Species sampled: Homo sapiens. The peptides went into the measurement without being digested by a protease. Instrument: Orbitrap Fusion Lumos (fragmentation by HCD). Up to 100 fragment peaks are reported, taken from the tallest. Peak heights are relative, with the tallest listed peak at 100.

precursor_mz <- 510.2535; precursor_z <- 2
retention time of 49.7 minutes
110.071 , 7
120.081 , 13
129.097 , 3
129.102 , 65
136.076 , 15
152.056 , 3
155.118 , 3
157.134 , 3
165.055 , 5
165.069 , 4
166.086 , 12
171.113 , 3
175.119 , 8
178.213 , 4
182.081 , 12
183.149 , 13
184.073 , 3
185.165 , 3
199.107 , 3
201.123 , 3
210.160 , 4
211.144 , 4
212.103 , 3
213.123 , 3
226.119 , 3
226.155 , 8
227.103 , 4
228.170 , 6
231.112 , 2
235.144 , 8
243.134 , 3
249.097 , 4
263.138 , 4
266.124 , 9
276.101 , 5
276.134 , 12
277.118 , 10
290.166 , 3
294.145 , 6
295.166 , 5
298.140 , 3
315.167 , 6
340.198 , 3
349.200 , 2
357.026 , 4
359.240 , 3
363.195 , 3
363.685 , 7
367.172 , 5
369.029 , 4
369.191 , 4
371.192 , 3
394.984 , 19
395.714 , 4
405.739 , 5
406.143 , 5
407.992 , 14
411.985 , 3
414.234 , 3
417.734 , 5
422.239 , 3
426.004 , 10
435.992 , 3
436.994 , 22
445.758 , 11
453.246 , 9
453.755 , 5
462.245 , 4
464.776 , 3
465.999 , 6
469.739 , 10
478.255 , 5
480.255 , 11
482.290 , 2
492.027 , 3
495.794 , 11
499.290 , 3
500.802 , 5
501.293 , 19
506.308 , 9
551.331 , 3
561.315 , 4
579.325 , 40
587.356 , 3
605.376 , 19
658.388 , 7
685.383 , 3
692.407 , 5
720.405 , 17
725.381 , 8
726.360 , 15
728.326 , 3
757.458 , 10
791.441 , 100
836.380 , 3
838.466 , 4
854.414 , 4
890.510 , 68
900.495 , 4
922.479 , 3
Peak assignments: y1 at 166.09; y2 at 294.15; b2 at 266.12; b3 at 367.17; b4 at 480.26; b5 at 579.33; b5 2+ at 290.17; b6 at 726.36; b6 2+ at 363.69; b7 at 854.41; y2-H2O at 276.13; y2-NH3 at 277.12; b2-NH3 at 249.10; b4-H2O at 462.25; b5-H2O at 561.32; a5 at 551.33; precursor-CH4SO 2+ at 478.26; Imm-H at 110.07; Imm-F at 120.08
Leading candidate: HQTIVM(ox)QF 99%
Chemical formula: C45H70N12O13S | Calculated mass: 1018.4906 Da | Error: +1.8 ppm | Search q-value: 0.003 | Protein: Hsp90 co-chaperone Cdc37 (CDC37, Q16543) | Protein positions: 211-218 | Species: Homo sapiens
Likely also present: KVADVFLAR (2+, m/z 509.81): y1 at 175.12; b2 at 228.17; y3 at 359.24; b4 at 414.23; y4 at 506.31; y5 at 605.38; y6 at 720.41; y7 at 791.44; y8 at 890.51